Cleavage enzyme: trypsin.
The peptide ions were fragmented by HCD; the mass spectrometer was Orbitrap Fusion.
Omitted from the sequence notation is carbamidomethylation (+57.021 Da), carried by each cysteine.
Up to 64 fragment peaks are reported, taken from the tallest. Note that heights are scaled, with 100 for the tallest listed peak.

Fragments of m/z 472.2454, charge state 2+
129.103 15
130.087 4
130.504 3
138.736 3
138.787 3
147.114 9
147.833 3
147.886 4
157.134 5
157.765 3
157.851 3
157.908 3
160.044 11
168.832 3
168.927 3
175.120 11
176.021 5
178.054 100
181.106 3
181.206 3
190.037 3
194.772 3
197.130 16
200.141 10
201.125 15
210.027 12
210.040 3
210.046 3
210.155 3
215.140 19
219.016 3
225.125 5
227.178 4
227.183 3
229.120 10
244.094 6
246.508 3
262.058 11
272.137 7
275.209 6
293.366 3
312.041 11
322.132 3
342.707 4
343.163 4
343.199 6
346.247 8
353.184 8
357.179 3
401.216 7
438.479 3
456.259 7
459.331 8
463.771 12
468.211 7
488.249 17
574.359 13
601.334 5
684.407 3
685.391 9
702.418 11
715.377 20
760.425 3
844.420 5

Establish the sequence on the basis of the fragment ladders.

The precursor has m/z 472.2454 and charge 2+, which gives a neutral mass of 942.476 Da.

y series, C-terminal end first, starting from the mass of water plus a proton (19.018):
y1 175.120: +156.102 = R
y3 401.216: +226.096 = a gap, perhaps E + P
y4 488.249: +87.033 = S
y5 601.334: +113.085 = L/I
y6 715.377: +114.043 = N
y7 844.420: +129.043 = E
Remaining mass between the last y ion and MH+: 99.06 = V

The b series goes from the N-terminus, and its starting value is a proton (1.007):
b2 229.120: +228.113 = a gap, perhaps D + L/I, or E + V, or M + P
b3 343.163: +114.043 = N

Together the steps give VENLS<226.096>R, with each open stretch written as its mass. Any L could be I.

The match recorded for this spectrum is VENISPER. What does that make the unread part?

PE accounts for the 226.096 gap (calc. 226.095).
Peptide mass: 942.477 Da (calculated).

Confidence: 99%
Assignments:
175.120	y1
201.125	a2
229.120	b2
343.163	b3
401.216	y3
488.249	y4
601.334	y5
715.377	y6
844.420	y7